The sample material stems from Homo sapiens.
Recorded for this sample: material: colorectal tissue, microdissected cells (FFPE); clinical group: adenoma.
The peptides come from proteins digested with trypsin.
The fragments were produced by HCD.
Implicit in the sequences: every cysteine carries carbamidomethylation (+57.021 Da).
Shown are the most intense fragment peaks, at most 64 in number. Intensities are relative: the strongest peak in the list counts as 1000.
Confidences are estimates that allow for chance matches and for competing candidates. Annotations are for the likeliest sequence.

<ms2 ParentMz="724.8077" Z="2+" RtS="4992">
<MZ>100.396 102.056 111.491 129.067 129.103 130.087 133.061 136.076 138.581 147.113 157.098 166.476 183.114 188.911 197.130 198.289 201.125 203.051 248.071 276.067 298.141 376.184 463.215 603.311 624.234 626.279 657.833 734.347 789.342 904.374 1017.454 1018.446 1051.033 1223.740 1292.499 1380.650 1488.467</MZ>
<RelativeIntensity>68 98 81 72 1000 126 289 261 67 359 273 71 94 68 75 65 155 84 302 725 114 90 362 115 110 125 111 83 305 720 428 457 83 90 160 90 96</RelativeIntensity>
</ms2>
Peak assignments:
y1	147.113
y4	376.184
y5	463.215
y6	626.279
y7	789.342
y8	904.374
y9	1017.454
y11	1292.499
b2	157.098
y1-NH3	130.087
a2	129.103
internal N[Deamidated]C-CO	248.071
internal N[Deamidated]C	276.067
immonium Y	136.076
Possible identities:
1. GVN[Deamidated]CIDYYSGGDK (confident, 99%)
Formula: C61H89N15O24S
Matched intensity: 67%
Backbone bonds with an ion: 8 of 12
Protein match: Coatomer subunit beta' (COPB2, P35606)
Position in protein: 187-199
Species: Homo sapiens
Observed mass: 1447.601 Da
Residues the ladder does not order: G1-V2, N3-C4, G10-D12